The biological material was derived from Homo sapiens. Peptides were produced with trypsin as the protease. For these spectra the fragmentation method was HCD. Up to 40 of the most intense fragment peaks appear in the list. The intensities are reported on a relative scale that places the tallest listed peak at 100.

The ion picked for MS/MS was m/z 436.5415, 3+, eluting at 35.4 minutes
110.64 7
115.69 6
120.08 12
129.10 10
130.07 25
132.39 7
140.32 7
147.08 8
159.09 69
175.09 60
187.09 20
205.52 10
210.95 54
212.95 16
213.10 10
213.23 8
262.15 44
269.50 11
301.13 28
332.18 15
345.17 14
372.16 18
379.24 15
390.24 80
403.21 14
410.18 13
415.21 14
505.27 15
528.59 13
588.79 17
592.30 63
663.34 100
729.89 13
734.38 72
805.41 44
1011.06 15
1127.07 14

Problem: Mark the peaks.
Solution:
* 129.10 = y1-H2O+
* 159.09 = imm W
* 175.09 = a2+
* 301.13 = internal-GGW
* 332.18 = y6++
* 390.24 = y3+
* 403.21 = y8++
* 505.27 = y4+
* 588.79 = y12++
* 592.30 = y5+
* 663.34 = y6+
* 734.38 = y7+
* 805.41 = y8+

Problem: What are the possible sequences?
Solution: MAGGWAAASDSRK
Estimated confidence: 99%

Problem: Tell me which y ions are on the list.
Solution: y3, y4, y5, y6, y7, y8 and y12.